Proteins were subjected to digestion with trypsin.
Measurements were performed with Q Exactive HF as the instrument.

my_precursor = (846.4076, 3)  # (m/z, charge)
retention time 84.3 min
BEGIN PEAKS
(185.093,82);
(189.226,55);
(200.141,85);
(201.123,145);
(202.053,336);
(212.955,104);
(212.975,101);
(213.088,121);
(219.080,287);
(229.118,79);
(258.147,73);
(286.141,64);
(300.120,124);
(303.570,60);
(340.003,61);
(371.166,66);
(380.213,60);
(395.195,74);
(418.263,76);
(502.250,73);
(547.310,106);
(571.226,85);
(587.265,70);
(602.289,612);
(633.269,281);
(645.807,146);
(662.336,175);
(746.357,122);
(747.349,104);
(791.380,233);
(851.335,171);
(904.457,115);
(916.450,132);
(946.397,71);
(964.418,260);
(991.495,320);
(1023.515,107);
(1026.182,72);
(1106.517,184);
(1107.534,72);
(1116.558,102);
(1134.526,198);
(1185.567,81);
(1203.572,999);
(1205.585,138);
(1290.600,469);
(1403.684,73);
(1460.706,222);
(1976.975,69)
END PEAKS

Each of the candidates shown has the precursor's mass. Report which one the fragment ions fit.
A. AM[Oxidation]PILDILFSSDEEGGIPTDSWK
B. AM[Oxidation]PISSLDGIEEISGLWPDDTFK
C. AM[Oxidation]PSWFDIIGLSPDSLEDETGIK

Which one? C, AM[Oxidation]PSWFDIIGLSPDSLEDETGIK.

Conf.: firm, 99%
Annotation:
| m/z | ion |
|---|---|
| 418.263 | y4 |
| 547.310 | y5 |
| 662.336 | y6 |
| 791.380 | y7 |
| 904.457 | y8 |
| 991.495 | y9 |
| 1106.517 | y10 |
| 1203.572 | y11 |
| 602.289 | y11++ |
| 1290.600 | y12 |
| 645.807 | y12++ |
| 1403.684 | y13 |
| 1460.706 | y14 |
| 219.080 | b2 |
| 851.335 | b7 |
| 964.418 | b8 |
| 1134.526 | b10 |
| 201.123 | y4-NH3++ |
| 1185.567 | y11-H2O |
| 571.226 | b5-H2O |
| 946.397 | b8-H2O |
| 185.093 | internal PS |
| 213.088 | internal PD |
| 229.118 | internal DI |
| 300.120 | internal SPD |
| 633.269 | internal PSWFD |